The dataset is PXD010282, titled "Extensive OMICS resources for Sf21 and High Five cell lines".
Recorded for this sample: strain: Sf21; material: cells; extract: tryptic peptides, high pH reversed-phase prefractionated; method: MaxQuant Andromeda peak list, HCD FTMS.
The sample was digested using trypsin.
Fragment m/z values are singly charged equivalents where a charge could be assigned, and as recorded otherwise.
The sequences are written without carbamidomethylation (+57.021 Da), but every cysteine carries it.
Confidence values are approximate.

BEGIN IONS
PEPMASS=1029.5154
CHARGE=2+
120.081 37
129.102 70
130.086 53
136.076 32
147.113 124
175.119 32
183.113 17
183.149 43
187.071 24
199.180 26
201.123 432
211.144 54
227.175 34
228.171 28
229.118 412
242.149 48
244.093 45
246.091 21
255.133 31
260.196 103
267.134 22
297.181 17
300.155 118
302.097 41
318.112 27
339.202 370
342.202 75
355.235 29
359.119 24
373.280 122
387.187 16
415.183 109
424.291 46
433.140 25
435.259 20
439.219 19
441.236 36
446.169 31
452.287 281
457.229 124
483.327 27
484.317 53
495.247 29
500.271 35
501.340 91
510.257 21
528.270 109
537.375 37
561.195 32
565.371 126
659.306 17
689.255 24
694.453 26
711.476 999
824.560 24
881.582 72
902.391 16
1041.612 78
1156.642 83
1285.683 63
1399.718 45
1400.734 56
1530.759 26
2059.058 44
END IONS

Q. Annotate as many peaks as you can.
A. 711.476 y6, 201.123 a2, 229.118 b2, 339.202 int PLQ, 452.287 int IPLQ, 565.371 int PLQLL, 147.113 y1, 457.229 b4, 373.280 y3, 300.155 int LDA, 528.270 b5, 260.196 y2, 501.340 y4, 1156.642 y10, 1041.612 y9, 342.202 b3, 881.582 y8, 129.102 y1-H2O, 1285.683 y11, 211.144 int IP, 130.086 y1-NH3, 484.317 y4-NH3, 242.149 int LQ, 1399.718 y12, 244.093 int NE, 183.149 int IP-CO, 500.271 a5, 227.175 int IL, 446.169 int AMNE, 355.235 int LQL, 483.327 y4-H2O, 318.112 int DAM, 199.180 int IL-CO, 1530.759 y13, 694.453 y6-NH3, 187.071 int DA, 824.560 y7, 359.119 int NED, 246.091 int MN, 510.257 b5-H2O, 439.219 b4-H2O, 659.306 b6, 902.391 b8

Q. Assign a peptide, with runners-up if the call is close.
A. DILDAMNEDCGIPLQLLK 99%

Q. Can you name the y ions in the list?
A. y1, y2, y3, y4, y6, y7, y8, y9, y10, y11, y12 and y13.